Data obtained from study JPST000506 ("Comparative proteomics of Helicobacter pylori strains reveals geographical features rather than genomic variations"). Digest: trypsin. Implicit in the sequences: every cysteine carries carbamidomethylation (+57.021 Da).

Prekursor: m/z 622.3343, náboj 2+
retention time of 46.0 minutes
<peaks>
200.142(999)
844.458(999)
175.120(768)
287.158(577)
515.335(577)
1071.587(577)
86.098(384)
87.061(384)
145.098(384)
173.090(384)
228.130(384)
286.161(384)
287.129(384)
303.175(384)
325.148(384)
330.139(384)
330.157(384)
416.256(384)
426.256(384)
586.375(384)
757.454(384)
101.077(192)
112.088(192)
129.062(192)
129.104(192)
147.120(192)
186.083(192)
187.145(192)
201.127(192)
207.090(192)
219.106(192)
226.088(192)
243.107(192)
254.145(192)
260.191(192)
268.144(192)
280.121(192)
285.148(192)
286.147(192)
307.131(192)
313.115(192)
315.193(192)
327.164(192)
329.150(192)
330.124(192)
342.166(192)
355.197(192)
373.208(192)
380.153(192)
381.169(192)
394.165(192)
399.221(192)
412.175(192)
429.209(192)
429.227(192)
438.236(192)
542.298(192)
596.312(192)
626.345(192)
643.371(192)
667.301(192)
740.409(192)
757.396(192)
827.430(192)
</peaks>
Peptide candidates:
1) TANISNQVIQR	99%
Molecular formula: C51H90N18O18 | Mass error: -11.2 ppm | Explained intensity: 41% | Bonds covered: 9 of 10 | Source protein: Adenylosuccinate lyase (purB, P56468) | Location: 206-216 | Precursor neutral mass: 1242.654 Da | Order not shown by the fragments: T1-A2
Labelled peaks:
844.458	y7
175.120	y1
515.335	y4
1071.587	y9
86.098	immonium L/I
145.098	a2
173.090	b2
287.129	b3
303.175	y2
330.139	internal-SNQ
416.256	y3
757.454	y6
112.088	immonium R-NH3
286.147	y2-NH3
399.221	y3-NH3
429.209	internal-NISN
626.345	y5-NH3
643.371	y5
740.409	y6-NH3
827.430	y7-NH3